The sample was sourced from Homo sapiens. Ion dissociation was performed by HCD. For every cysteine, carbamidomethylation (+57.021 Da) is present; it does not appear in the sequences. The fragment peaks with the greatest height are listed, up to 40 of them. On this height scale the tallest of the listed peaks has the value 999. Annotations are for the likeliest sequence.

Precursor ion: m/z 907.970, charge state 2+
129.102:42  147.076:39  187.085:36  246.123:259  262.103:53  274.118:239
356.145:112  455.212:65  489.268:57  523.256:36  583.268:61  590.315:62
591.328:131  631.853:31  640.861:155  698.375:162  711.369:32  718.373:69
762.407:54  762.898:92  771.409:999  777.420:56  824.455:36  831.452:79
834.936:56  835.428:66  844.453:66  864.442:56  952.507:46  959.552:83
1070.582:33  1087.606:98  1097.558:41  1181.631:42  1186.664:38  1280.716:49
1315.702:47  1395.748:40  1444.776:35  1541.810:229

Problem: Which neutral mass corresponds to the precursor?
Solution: Result 1813.925 Da; calc: (m/z − 1.00728) × 2.

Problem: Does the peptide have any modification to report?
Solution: No, nothing to report.

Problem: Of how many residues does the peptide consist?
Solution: 15 amino acid residues.

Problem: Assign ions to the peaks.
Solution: 147.076 y1 | 262.103 y2 | 489.268 y4 | 590.315 y5 | 718.373 y6 | 831.452 y7 | 959.552 y8 | 1087.606 y9 | 1186.664 y10 | 1315.702 y11 | 1444.776 y12 | 1541.810 y13 | 771.409 y13++ | 864.442 y14++ | 274.118 b2 | 1097.558 b9 | 777.420 b13++ | 834.936 b14++ | 1070.582 y9-NH3 | 762.407 y13-H2O++ | 762.898 y13-NH3++ | 246.123 a2 | 356.145 internal-PEE | 455.212 internal-PEEV | 583.268 internal-PEEVQ | 711.369 internal-PEEVQK

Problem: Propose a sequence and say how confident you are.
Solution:
  SWPEEVQKIQTKVDQ (firm, 99%)